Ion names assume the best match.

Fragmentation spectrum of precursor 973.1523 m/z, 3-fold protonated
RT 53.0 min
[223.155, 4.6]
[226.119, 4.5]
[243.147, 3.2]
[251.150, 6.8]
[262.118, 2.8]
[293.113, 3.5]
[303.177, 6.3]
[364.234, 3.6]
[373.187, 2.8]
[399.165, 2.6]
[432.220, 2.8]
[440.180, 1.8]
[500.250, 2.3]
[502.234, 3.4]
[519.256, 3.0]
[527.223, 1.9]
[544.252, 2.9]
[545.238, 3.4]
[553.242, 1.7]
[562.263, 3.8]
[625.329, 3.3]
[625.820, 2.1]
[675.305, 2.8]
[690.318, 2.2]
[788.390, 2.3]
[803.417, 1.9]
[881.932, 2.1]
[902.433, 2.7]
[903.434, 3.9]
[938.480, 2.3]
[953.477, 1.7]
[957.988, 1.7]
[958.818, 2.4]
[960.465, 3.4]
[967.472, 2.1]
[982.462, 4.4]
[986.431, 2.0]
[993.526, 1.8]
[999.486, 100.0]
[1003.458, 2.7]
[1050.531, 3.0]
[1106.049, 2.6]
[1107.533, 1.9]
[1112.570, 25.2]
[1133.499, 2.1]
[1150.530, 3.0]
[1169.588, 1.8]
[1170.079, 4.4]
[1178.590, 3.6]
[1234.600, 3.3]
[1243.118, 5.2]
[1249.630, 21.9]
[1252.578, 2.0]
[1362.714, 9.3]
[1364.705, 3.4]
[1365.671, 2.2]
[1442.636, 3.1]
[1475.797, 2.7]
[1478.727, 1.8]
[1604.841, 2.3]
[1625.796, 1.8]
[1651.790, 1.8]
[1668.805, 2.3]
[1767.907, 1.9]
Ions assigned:
303.177 y2 +QR
432.220 y3 +E
675.305 y5 +NE
788.390 y6 +L
902.433 y7 +N
999.486 y8 +P
500.250 y8^2
1112.570 y9 +L
1249.630 y10 +H
1362.714 y11 +L
1475.797 y12 +I
1604.841 y13 +E
1767.907 y14 +Y
957.988 y15^2 +F
1050.531 y17^2 +NA
1178.590 y19^2 +QQ
1243.118 y20^2 +E
562.263 b4
690.318 b5 +Q
1003.458 b8 +QNA
502.234 b8^2
1150.530 b9 +F
1442.636 b11 +YE
1668.805 b13 +IL
903.434 b14^2 +H
982.462 y8-NH3
1106.049 y18-NH3^2
1169.588 y19-H2O^2
544.252 b4-H2O
545.238 b4-NH3
986.431 b8-NH3
1133.499 b9-NH3
1651.790 b13-NH3
1170.079 b19-H2O^2
1234.600 b20-H2O^2
967.472 precursor-NH3^3
223.155 internal LH-CO
243.147 internal NK
251.150 internal LH
293.113 internal YE
364.234 internal ILH
440.180 internal FYE
Putative peptide: [+43.0058]-FNKEQQNAFYEILHLPNLNEEQR (confidence 80%) or none of these (confidence 20%)
Precursor neutral mass: 2916.435 Da

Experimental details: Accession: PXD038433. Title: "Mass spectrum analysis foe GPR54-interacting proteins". The sample comes from Mus musculus. The study asks how the GPCR Gpr54, activated by kisspeptin-10 (Kp-10), controls Src kinase activity in osteoclasts. Gpr54 was immunoprecipitated from RAW264.7 macrophage lysates with or without 20 minutes of Kp-10 treatment, and co-precipitated proteins, especially phosphatases, were identified by label-free mass spectrometry. The sample: strain: RAW264.7; material: macrophage cell line whole-cell lysate; time: 20 minutes; extract: anti-Gpr54 immunoprecipitation, on-bead tryptic digest. Digestion protease: trypsin. Acquired on Q Exactive with HCD.